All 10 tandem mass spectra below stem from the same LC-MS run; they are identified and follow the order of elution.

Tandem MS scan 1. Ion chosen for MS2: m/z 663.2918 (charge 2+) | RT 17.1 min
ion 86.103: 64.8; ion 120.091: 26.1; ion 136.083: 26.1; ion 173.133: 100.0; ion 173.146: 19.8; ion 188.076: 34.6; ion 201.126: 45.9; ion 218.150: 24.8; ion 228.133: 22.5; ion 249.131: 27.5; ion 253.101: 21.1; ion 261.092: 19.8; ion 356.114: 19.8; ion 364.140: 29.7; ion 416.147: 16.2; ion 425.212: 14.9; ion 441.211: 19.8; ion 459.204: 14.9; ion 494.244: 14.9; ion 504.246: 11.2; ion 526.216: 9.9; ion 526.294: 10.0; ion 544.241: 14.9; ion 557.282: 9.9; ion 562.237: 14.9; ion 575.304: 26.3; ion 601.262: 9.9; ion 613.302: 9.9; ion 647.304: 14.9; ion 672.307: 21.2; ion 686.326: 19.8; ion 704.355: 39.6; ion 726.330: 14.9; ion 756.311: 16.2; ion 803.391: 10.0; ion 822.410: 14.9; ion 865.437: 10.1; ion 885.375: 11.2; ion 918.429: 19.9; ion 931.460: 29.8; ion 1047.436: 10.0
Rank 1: MEFDLQHDYK, probability 0.90
Intensity explained: 11%
Observed mass: 1324.569 Da
Order not shown by the fragments: M1-E2, L5-H7, D8-K10
Ions assigned:
| m/z | ion |
|---|---|
| 261.09 | b2 |
| 425.21 | y3 |
| 544.24 | y4-H2O |
| 672.31 | y5-H2O |
| 803.39 | y6 |
| 918.43 | y7 |

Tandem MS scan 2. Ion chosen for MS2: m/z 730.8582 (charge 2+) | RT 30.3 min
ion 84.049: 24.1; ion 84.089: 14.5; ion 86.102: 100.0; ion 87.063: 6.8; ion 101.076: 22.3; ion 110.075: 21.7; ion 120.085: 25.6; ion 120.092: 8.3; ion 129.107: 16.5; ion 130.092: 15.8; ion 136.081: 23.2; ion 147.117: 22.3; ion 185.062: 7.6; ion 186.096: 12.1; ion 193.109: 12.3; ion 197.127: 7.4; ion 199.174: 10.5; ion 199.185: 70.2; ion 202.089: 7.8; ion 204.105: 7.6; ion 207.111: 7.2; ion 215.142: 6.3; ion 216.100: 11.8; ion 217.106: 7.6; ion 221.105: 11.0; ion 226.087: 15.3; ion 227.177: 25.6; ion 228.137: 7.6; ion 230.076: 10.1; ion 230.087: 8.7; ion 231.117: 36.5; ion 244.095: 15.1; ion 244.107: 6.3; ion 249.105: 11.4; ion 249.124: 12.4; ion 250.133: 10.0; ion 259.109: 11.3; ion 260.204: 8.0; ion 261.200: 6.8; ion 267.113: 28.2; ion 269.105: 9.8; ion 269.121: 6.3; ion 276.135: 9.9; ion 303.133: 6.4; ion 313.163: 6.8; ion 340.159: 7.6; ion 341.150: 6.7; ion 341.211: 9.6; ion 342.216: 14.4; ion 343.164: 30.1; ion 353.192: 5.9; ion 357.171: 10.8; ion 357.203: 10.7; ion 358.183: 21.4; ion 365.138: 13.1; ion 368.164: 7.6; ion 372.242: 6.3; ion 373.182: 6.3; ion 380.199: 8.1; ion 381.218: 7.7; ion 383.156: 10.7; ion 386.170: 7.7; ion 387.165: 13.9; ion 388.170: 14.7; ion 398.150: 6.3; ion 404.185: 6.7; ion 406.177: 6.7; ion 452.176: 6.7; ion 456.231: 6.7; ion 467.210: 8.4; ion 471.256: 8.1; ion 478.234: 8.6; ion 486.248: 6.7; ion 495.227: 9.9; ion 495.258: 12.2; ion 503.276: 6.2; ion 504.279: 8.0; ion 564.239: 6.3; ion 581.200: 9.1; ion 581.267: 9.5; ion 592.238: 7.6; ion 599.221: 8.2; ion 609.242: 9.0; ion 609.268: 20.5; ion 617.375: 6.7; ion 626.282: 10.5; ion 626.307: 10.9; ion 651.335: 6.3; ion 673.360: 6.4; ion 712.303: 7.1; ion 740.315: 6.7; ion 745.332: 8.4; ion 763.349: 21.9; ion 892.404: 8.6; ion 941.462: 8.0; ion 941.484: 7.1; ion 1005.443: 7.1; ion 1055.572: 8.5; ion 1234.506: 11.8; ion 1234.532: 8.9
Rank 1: IINDLEHMNSFK, probability 0.99
Intensity explained: 25%
Observed mass: 1459.702 Da
Order not shown by the fragments: S10-F11
Ions assigned:
| m/z | ion |
|---|---|
| 147.12 | y1 |
| 199.19 | a2 |
| 227.18 | b2 |
| 341.21 | b3 |
| 343.16 | int. IND |
| 373.18 | y6-H2O²⁺ |
| 380.20 | int. LEH |
| 381.22 | y3 |
| 383.16 | int. HMN |
| 398.15 | int. EHM |
| 456.23 | b4 |
| 478.23 | y4-NH3 |
| 495.23 | int. DLEH |
| 495.26 | y4 |
| 609.27 | y5-NH3 |
| 626.31 | y5 |
| 745.33 | y6-H2O |
| 763.35 | y6 |
| 892.40 | y7 |
| 1005.44 | y8 |
| 1234.53 | y10 |

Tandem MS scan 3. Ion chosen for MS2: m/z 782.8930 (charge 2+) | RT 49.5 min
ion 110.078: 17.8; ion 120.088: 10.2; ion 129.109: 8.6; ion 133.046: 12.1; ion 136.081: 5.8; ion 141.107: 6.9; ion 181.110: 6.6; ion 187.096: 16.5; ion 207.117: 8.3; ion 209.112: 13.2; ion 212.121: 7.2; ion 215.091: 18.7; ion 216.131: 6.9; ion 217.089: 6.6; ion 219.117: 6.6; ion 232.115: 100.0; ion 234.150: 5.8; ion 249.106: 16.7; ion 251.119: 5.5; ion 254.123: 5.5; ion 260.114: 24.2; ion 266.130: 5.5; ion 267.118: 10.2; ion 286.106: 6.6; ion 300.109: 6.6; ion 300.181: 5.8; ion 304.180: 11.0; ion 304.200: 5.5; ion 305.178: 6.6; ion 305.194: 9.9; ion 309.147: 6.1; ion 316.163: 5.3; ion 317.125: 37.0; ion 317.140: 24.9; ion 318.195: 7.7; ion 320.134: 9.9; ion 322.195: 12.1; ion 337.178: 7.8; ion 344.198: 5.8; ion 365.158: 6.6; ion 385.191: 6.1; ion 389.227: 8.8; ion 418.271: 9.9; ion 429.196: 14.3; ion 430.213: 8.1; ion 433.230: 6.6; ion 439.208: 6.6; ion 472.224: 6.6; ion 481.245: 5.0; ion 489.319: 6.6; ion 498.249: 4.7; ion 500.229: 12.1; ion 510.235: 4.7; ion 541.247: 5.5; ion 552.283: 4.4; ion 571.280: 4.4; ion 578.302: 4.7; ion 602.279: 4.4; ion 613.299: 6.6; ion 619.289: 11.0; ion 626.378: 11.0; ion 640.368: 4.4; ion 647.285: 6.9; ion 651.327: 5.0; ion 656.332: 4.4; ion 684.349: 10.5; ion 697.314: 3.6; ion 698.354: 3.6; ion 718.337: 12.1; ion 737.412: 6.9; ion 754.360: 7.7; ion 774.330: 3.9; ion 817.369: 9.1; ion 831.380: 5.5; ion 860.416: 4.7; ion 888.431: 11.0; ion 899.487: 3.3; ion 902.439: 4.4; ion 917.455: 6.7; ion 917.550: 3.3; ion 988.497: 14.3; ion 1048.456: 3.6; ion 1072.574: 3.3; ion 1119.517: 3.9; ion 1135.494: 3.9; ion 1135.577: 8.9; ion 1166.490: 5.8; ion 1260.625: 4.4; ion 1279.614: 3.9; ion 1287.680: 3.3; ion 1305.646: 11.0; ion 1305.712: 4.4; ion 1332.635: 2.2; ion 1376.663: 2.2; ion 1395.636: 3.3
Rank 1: C[Carbamidomethyl]VGLFAYQHAIASK, probability 0.99
Intensity explained: 37%
Observed mass: 1563.771 Da
Order not shown by the fragments: C1-V2, Y7-Q8, S13-K14
Ions assigned:
| m/z | ion |
|---|---|
| 133.05 | a1 |
| 216.13 | y2-H2O |
| 232.12 | a2 |
| 234.15 | y2 |
| 260.11 | b2 |
| 305.18 | y3 |
| 317.13 | b3 |
| 418.27 | y4 |
| 429.20 | int. YQH |
| 430.21 | b4 |
| 489.32 | y5 |
| 500.23 | int. AYQH |
| 510.24 | int. FAYQ |
| 626.38 | y6 |
| 737.41 | y7-NH3 |
| 899.49 | y8-H2O |
| 917.46 | y8 |
| 988.50 | y9 |
| 1135.58 | y10 |
| 1260.63 | b11 |
| 1287.68 | y12-H2O |
| 1305.71 | y12 |

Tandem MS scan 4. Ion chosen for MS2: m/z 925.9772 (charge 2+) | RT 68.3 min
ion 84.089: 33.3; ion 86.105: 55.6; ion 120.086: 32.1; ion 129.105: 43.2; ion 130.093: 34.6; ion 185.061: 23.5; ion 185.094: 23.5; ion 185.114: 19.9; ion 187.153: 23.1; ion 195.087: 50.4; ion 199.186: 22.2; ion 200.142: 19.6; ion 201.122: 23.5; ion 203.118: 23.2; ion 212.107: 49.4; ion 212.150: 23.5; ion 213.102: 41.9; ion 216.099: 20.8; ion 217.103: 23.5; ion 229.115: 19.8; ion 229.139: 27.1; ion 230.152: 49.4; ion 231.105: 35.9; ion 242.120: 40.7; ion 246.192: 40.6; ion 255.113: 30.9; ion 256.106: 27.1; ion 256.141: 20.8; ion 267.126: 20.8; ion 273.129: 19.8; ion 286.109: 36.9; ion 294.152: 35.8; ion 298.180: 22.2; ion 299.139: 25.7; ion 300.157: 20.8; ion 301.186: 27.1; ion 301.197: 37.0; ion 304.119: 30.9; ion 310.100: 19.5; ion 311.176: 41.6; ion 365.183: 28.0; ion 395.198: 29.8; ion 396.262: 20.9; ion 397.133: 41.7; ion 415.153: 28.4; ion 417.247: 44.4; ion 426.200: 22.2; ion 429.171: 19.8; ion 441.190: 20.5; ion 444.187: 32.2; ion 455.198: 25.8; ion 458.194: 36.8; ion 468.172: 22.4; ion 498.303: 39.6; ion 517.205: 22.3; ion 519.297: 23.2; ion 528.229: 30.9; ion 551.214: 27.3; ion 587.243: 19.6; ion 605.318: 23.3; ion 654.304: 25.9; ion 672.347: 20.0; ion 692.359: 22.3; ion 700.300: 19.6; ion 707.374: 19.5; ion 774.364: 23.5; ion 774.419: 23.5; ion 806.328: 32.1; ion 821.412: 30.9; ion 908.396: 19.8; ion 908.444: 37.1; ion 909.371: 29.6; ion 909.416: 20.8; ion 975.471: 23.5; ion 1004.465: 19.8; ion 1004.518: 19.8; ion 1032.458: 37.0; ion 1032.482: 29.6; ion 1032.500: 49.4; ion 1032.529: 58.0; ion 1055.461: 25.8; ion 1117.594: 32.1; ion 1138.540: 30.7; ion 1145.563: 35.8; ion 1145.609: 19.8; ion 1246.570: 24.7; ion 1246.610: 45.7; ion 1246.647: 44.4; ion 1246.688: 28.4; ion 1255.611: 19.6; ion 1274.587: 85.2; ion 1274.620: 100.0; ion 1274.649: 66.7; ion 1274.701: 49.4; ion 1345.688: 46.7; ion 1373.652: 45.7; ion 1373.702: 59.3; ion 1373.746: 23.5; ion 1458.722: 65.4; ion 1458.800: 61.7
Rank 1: IIDRFESNGLEVIAM[Oxidation]K, probability 0.90
Intensity explained: 18%
Observed mass: 1849.940 Da
Order not shown by the fragments: I1-R4, F5-E6, S7-N8, M15-K16
Ions assigned:
| m/z | ion |
|---|---|
| 129.11 | y1-H2O |
| 199.19 | a2 |
| 230.15 | y2-CH4SO |
| 294.15 | y2 |
| 301.19 | y3-CH4SO |
| 365.18 | y3 |
| 498.30 | b4 |
| 774.42 | b6 |
| 975.47 | b8 |
| 1004.52 | a9 |
| 1032.50 | b9 |
| 1117.59 | a10 |
| 1145.61 | b10 |
| 1246.65 | a11 |
| 1274.65 | b11 |
| 1373.70 | b12 |

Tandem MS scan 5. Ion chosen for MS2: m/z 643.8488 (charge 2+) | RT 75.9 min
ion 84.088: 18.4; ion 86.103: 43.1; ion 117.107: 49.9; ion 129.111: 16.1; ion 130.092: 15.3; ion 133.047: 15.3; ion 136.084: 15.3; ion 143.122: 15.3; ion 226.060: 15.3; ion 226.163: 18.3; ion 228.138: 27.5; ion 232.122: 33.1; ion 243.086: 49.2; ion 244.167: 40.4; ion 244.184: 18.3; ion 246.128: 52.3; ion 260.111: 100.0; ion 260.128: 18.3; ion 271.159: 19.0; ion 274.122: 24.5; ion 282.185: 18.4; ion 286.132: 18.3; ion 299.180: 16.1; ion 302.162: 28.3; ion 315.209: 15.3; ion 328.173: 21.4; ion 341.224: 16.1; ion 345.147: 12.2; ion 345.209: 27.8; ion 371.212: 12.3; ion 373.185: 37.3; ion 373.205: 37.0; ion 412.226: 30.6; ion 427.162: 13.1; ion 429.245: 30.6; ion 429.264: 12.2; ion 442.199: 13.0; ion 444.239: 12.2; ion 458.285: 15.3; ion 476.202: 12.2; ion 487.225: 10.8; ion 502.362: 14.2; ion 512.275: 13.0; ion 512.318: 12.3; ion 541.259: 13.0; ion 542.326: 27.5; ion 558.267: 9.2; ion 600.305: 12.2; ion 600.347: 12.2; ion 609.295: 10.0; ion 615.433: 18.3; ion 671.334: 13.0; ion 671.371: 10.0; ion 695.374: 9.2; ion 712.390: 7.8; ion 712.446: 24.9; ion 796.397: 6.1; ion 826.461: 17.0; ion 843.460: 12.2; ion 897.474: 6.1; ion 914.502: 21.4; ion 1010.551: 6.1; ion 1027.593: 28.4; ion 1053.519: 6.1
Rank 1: VC[Carbamidomethyl]IAMGIINAPK, probability 0.99
Intensity explained: 34%
Observed mass: 1285.683 Da
Order not shown by the fragments: V1-C2, G6-I7, P11-K12
Ions assigned:
| m/z | ion |
|---|---|
| 244.17 | y2 |
| 260.11 | b2 |
| 315.21 | y3 |
| 345.21 | a3 |
| 373.19 | b3 |
| 412.23 | y4-NH3 |
| 429.25 | y4 |
| 444.24 | b4 |
| 476.20 | int. C[Carbamidomethyl]IAM |
| 542.33 | y5 |
| 712.45 | y7 |
| 826.46 | y8-NH3 |
| 843.46 | y8 |
| 897.47 | y9-NH3 |
| 914.50 | y9 |
| 1010.55 | y10-NH3 |
| 1027.59 | y10 |

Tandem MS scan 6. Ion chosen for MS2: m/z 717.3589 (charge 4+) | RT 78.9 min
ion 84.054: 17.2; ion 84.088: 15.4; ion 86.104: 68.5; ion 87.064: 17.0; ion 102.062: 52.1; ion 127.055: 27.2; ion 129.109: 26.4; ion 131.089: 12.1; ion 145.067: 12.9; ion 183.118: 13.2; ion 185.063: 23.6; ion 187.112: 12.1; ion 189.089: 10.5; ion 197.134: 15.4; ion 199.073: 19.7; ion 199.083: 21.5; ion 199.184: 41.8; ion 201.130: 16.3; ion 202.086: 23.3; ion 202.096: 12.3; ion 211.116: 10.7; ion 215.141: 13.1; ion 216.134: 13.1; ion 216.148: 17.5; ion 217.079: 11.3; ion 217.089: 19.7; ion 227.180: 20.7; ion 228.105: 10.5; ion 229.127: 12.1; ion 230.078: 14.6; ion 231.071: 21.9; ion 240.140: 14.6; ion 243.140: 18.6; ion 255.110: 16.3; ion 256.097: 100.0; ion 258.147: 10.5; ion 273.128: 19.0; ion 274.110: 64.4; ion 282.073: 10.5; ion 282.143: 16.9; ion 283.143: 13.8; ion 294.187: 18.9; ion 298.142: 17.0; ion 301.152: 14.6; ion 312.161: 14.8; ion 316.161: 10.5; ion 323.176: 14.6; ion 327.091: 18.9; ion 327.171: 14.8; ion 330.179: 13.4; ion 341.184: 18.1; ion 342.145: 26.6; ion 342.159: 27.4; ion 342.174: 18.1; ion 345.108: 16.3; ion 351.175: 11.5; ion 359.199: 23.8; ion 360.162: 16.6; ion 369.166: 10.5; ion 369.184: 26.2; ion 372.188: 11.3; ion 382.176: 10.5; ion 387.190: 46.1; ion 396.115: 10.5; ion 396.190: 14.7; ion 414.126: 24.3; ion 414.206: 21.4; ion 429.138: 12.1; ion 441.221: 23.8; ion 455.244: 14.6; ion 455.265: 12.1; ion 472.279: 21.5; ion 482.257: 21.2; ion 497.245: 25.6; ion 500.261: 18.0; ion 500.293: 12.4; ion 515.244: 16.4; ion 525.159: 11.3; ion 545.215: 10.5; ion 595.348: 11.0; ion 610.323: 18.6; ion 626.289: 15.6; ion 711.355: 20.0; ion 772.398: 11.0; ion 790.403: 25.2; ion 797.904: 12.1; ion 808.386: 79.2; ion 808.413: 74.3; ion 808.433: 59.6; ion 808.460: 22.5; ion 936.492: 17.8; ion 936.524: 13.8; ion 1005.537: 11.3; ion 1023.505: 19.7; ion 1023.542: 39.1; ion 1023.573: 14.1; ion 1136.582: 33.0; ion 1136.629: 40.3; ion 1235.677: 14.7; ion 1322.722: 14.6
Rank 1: GSEILIDDNSEVSANSVISKPTTNTFK, probability 0.99
Intensity explained: 34%
Observed mass: 2865.406 Da
Order not shown by the fragments: G1-E3, I6-V12, S13-N15, T23-T25, F26-K27
Ions assigned:
| m/z | ion |
|---|---|
| 127.06 | b2-H2O |
| 256.10 | b3-H2O |
| 258.15 | int. VSA |
| 274.11 | b3 |
| 283.14 | int. NSV-H2O |
| 294.19 | y2 |
| 301.15 | int. NSV |
| 345.11 | int. DDN |
| 369.18 | b4-H2O |
| 372.19 | int. VSAN |
| 387.19 | b4 |
| 396.19 | y7-NH3²⁺ |
| 472.28 | a5 |
| 482.26 | b5-H2O |
| 500.26 | b5 |
| 515.24 | int. PTTNT |
| 595.35 | b6-H2O |
| 610.32 | y5 |
| 711.36 | y6 |
| 790.40 | y7-H2O |
| 797.90 | y15²⁺ |
| 808.41 | y7 |
| 936.52 | y8 |
| 1005.54 | y9-H2O |
| 1023.54 | y9 |
| 1136.63 | y10 |
| 1235.68 | y11 |
| 1322.72 | y12 |

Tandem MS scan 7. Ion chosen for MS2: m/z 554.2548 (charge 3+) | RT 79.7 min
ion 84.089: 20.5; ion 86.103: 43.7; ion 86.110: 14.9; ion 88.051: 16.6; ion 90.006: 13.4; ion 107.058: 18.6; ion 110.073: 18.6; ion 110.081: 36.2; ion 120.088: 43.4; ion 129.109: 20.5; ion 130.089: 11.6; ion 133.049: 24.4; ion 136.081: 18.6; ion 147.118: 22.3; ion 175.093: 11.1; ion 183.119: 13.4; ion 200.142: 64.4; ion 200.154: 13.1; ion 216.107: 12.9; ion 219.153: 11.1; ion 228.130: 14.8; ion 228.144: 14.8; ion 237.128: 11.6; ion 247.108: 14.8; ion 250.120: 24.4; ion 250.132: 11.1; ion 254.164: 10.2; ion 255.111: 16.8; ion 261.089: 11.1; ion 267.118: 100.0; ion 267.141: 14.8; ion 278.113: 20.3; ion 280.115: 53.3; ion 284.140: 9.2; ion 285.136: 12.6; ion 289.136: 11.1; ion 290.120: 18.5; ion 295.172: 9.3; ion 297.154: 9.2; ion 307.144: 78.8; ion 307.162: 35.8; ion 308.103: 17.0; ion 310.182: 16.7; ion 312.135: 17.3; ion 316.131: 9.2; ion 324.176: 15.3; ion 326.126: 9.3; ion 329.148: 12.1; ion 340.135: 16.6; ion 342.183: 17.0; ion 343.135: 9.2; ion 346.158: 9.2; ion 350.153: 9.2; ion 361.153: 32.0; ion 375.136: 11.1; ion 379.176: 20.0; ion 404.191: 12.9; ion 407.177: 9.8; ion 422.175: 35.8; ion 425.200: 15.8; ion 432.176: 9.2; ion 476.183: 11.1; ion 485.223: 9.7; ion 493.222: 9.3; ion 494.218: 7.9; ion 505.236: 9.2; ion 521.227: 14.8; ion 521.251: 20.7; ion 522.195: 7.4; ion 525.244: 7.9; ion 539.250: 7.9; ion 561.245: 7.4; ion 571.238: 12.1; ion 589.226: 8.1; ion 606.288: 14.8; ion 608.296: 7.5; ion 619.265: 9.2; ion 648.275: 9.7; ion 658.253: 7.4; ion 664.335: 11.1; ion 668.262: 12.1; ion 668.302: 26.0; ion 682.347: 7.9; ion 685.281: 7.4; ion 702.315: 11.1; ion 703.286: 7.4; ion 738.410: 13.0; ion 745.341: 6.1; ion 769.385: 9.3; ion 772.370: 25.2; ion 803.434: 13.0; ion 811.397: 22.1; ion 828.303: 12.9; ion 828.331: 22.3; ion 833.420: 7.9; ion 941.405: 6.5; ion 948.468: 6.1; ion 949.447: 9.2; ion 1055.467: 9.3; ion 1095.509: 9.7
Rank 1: NINYTNIC[Carbamidomethyl]FVDC[Carbamidomethyl]K, probability 0.99
Intensity explained: 26%
Observed mass: 1659.743 Da
Order not shown by the fragments: N1-I2
Ions assigned:
| m/z | ion |
|---|---|
| 130.09 | y1-NH3 |
| 147.12 | y1 |
| 200.14 | a2 |
| 228.13 | b2 |
| 289.14 | y2-H2O |
| 290.12 | y2-NH3 |
| 307.14 | y2 |
| 324.18 | b3-H2O |
| 342.18 | b3 |
| 375.14 | int. VDC[Carbamidomethyl] |
| 407.18 | int. C[Carbamidomethyl]FV |
| 422.18 | y3 |
| 505.24 | b4 |
| 521.23 | y4 |
| 522.20 | int. C[Carbamidomethyl]FVD |
| 606.29 | b5 |
| 668.30 | y5 |
| 702.32 | b6-H2O |
| 703.29 | b6-NH3 |
| 828.33 | y6 |
| 833.42 | b7 |
| 941.41 | y7 |
| 1055.47 | y8 |

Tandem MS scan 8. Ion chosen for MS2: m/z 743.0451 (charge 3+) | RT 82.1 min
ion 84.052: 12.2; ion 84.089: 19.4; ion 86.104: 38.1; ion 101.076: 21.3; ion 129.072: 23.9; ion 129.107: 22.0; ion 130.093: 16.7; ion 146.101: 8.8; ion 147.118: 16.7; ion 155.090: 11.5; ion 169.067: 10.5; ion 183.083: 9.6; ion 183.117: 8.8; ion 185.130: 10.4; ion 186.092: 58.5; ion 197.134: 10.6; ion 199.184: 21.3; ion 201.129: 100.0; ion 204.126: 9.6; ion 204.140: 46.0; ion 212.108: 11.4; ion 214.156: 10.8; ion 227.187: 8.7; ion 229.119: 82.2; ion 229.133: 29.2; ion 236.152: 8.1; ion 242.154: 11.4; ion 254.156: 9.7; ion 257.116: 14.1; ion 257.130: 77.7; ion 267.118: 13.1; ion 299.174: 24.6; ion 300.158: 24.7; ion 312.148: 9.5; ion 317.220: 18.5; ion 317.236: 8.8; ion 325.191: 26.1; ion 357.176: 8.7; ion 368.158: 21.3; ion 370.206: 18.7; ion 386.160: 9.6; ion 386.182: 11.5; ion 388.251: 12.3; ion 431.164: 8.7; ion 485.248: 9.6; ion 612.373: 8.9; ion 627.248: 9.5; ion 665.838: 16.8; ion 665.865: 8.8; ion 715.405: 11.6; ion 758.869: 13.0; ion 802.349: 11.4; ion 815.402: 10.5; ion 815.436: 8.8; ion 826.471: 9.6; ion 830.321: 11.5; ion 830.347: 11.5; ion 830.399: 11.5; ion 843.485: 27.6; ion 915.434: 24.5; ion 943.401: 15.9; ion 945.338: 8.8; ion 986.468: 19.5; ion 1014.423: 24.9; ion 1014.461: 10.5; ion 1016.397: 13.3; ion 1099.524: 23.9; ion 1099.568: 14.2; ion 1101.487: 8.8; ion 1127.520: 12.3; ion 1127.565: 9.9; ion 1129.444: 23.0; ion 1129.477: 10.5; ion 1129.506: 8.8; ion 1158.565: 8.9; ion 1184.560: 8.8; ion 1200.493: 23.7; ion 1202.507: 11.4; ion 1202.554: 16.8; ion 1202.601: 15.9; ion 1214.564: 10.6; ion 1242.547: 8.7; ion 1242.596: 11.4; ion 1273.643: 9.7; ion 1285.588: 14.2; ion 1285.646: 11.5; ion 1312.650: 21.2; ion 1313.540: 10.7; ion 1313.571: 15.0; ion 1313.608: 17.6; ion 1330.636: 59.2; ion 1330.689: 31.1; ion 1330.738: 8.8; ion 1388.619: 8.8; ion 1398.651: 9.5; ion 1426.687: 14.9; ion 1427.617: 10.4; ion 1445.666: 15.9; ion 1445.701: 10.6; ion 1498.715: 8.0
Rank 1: VEAGQIIADGPSMDRGELALGK, probability 0.99
Intensity explained: 33%
Observed mass: 2226.113 Da
Order not shown by the fragments: V1-E2, P11-D14, R15-L18
Ions assigned:
| m/z | ion |
|---|---|
| 147.12 | y1 |
| 201.13 | a2 |
| 204.14 | y2 |
| 229.12 | b2 |
| 299.17 | int. GQI |
| 300.16 | b3 |
| 317.22 | y3 |
| 357.18 | b4 |
| 370.21 | int. AGQI |
| 386.16 | int. EAGQ |
| 388.25 | y4 |
| 431.16 | int. PSMD |
| 485.25 | b5 |
| 612.37 | y6-H2O |
| 665.84 | y13²⁺ |
| 758.87 | y15²⁺ |
| 815.40 | y16²⁺ |
| 826.47 | y8-NH3 |
| 843.49 | y8 |
| 1158.57 | y11-H2O |
| 1273.64 | y12 |
| 1312.65 | y13-H2O |
| 1313.61 | y13-NH3 |
| 1330.69 | y13 |
| 1445.70 | y14 |
| 1498.72 | y15-H2O |

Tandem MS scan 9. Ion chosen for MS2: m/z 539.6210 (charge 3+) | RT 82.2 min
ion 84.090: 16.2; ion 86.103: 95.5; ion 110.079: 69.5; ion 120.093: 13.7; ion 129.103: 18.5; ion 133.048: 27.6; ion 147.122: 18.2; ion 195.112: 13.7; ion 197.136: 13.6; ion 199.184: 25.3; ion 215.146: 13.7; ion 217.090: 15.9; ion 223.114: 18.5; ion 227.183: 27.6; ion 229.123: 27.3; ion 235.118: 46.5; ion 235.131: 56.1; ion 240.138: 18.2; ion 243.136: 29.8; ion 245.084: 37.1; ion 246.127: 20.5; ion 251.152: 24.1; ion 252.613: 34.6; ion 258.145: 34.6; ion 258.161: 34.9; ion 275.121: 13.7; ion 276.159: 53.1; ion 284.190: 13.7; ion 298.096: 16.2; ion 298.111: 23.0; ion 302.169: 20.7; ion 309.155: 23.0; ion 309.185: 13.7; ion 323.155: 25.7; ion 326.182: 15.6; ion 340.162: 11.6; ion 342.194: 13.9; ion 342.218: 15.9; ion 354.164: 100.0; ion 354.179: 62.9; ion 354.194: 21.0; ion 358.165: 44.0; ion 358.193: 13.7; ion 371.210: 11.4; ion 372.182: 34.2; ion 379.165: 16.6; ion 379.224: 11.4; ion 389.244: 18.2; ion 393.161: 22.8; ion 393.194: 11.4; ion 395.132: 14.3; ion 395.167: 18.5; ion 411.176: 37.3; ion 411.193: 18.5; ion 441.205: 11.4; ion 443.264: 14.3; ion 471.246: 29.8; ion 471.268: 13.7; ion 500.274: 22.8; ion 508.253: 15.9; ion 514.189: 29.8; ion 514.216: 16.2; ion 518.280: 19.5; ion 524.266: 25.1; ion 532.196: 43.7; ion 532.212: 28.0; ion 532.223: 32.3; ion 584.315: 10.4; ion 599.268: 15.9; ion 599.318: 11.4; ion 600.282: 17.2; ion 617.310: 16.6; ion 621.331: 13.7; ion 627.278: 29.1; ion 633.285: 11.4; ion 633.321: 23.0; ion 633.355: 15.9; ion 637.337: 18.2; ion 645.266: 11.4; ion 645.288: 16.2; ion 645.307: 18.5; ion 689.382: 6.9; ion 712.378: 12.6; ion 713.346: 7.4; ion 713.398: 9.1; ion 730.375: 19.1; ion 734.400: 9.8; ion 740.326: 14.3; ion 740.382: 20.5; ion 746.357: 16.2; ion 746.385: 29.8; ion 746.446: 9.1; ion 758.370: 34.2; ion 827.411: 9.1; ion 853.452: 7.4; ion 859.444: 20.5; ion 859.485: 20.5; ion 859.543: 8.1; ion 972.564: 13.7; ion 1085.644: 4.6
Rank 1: HPHC[Carbamidomethyl]LLLLDEIEK, probability 0.99
Intensity explained: 35%
Observed mass: 1615.841 Da
Order not shown by the fragments: E12-K13
Ions assigned:
| m/z | ion |
|---|---|
| 129.10 | y1-H2O |
| 235.12 | b2 |
| 258.15 | y2-H2O |
| 276.16 | y2 |
| 323.16 | b5²⁺ |
| 354.16 | b3-H2O |
| 358.17 | int. LDE |
| 372.18 | b3 |
| 389.24 | y3 |
| 411.18 | int. HC[Carbamidomethyl]L |
| 471.25 | int. LLDE |
| 500.27 | y4-H2O |
| 514.19 | b4-H2O |
| 518.28 | y4 |
| 524.27 | int. HC[Carbamidomethyl]LL |
| 532.21 | b4 |
| 627.28 | b5-H2O |
| 633.32 | y5 |
| 645.29 | b5 |
| 730.38 | a6 |
| 734.40 | int. PHC[Carbamidomethyl]LLL |
| 740.38 | y12²⁺ |
| 746.39 | y6 |
| 758.37 | b6 |
| 853.45 | b7-H2O |
| 859.49 | y7 |
| 972.56 | y8 |
| 1085.64 | y9 |

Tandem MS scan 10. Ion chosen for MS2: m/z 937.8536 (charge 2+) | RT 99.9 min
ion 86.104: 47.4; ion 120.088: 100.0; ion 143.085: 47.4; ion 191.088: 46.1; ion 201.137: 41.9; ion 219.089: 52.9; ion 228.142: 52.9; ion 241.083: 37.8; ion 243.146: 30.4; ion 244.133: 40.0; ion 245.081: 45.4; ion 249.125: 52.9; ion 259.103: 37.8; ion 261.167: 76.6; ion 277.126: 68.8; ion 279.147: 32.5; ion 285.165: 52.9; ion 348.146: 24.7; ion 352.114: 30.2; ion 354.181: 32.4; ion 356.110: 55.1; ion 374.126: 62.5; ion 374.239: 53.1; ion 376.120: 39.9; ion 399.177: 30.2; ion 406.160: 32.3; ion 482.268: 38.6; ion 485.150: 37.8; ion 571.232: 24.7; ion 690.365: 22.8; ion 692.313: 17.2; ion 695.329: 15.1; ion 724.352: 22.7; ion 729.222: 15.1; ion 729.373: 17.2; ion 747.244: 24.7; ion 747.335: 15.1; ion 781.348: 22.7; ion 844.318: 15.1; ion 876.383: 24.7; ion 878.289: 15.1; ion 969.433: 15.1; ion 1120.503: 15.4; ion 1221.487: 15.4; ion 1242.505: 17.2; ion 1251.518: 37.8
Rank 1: SMFEEMDEEEDELNK, probability 0.90
Intensity explained: 17%
Observed mass: 1873.693 Da
Order not shown by the fragments: S1-E5, D7-E8, E10-E12, L13-K15
Ions assigned:
| m/z | ion |
|---|---|
| 191.09 | a2 |
| 243.15 | y2-H2O |
| 244.13 | y2-NH3 |
| 348.15 | b3-H2O |
| 374.24 | y3 |
| 747.34 | y6 |
| 876.38 | y7 |
| 1120.50 | y9 |
| 1251.52 | y10 |

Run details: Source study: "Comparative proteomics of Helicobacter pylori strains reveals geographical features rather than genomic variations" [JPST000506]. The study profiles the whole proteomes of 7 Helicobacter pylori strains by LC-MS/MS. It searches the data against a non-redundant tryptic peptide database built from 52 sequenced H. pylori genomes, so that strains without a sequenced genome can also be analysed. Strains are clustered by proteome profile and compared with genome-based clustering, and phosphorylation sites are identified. Sample details: organism: Helicobacter pylori. Digestion was done with trypsin.